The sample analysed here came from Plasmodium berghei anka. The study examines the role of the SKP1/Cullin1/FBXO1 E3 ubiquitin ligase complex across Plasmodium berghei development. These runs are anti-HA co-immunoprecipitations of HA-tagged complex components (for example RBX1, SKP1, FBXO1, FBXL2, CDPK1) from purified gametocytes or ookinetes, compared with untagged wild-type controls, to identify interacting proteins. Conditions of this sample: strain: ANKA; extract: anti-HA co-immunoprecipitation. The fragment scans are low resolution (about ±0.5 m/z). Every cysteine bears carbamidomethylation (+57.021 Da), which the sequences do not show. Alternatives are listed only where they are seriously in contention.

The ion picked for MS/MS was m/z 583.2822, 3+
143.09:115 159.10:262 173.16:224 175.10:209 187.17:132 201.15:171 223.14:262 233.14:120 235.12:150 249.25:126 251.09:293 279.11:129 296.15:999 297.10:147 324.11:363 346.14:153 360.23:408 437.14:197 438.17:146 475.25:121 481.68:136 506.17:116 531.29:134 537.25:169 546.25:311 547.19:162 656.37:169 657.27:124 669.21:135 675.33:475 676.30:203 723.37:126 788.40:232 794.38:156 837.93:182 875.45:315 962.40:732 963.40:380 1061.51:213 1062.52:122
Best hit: CYISYVSSIEADGKR
Probability correct: 0.99
Modifications: only the fixed ones | Elemental formula: C75H118N20O26S
Interpreted peaks: a2 296.15, y9 962.40, y6 675.33, y3 360.23, y9 iso1 963.40, b2 324.11, y8 875.45, y5 546.25, y7 788.40, y10 1061.51, y1 175.10, y6 iso1 676.30, b3 437.14, b9++ 537.25, y12++ 656.37, y14++ 794.38, y9++ 481.68, b5-H2O 669.21, y10++ 531.29, b13++ 723.37, y10 iso1 1062.52, y4 475.25, b4-H2O 506.17